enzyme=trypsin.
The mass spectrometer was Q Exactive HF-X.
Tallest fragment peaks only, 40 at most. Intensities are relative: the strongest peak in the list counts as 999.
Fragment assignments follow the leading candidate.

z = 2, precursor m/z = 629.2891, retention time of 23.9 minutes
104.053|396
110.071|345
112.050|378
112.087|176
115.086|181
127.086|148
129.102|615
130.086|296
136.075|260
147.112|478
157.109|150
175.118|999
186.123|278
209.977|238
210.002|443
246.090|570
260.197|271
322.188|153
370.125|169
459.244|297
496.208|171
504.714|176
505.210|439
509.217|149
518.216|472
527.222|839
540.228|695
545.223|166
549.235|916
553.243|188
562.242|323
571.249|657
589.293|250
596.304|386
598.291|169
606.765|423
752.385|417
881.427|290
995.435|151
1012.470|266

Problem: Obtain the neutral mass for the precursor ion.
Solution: Take the m/z, subtract 1.00728, multiply what remains by 2, and you get 1256.564 Da.

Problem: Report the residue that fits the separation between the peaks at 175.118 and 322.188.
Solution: Observed difference: 147.070. Matching residue: phenylalanine (F). Residue mass: 147.068.

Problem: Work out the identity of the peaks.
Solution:
m/z 104.053: imm(M)
m/z 110.071: imm(H)
m/z 112.087: imm(R-NH3)
m/z 157.109: y1-H2O
m/z 175.118: y1
m/z 246.090: b2
m/z 322.188: y2
m/z 459.244: y3
m/z 596.304: y4
m/z 752.385: y6
m/z 881.427: y7
m/z 995.435: y8-NH3
m/z 1012.470: y8

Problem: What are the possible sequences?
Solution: MNMEGVHHFR
Certainty: 0.90